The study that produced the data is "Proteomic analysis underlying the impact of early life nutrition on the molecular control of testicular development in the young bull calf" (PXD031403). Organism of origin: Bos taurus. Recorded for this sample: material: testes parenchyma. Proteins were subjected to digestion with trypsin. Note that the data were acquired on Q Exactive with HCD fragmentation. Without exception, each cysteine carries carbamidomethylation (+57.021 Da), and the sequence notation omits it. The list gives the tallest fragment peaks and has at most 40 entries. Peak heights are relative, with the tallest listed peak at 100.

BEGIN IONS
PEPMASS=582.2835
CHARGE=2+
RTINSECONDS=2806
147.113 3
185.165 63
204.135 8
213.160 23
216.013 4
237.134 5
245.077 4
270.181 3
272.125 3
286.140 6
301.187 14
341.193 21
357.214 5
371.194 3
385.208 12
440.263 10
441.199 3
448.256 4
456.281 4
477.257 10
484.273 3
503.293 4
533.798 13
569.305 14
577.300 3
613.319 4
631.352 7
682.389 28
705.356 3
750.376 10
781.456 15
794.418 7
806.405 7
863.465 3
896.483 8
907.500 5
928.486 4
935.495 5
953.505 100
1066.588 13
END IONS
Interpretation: EDITQEFPGK (90%)
Monoisotopic mass: 1162.5506 Da
Explained intensity: 11%
Bond coverage: 8 of 9
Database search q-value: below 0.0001
Taxon: Bos taurus
Order taken from the database: E1-D2
Fragment ions: y3 (301.187), y2 (204.135), y7 (806.405), b2 (245.077), y4 (448.256), y5 (577.300), y6 (705.356), y1 (147.113), b4-H2O (441.199)